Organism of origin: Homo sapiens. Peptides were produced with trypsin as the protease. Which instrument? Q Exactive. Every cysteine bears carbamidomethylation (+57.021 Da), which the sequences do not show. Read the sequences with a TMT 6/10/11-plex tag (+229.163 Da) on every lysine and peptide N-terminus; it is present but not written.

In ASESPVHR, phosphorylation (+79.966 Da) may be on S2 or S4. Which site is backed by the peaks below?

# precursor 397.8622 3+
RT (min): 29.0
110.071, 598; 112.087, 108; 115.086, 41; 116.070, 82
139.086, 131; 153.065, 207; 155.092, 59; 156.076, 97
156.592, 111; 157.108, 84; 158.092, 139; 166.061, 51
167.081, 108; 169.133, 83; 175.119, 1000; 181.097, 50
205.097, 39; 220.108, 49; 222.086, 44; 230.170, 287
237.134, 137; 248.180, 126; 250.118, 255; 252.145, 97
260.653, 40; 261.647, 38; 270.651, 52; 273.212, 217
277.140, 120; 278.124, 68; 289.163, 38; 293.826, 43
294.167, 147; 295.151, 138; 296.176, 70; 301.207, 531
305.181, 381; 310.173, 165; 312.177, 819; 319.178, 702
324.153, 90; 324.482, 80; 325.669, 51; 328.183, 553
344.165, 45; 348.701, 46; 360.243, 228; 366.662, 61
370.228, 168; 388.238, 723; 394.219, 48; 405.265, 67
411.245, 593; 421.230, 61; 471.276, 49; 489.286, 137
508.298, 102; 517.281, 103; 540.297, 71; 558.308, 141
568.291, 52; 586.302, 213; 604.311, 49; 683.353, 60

For b2 at 388.238 and b3 at 517.281, S4 gives a match and placement on S2 gives none. The site is S4, and the peptide is written ASES(ph)PVHR.

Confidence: 99%
Peak labels: {"175.119": "y1", "312.177": "y2", "156.592": "y2^2+", "411.245": "y3", "508.298": "y4", "301.207": "b1", "388.238": "b2", "517.281": "b3", "157.108": "y1-H2O", "158.092": "y1-NH3", "294.167": "y2-H2O", "295.151": "y2-NH3", "394.219": "y3-NH3", "289.163": "y5-H3PO4^2+", "370.228": "b2-H2O", "586.302": "b4-H3PO4", "683.353": "b5-H3PO4", "273.212": "a1", "360.243": "a2", "489.286": "a3", "237.134": "internal VH", "110.071": "H immonium", "112.087": "R-NH3 immonium", "230.170": "cleaved tag"}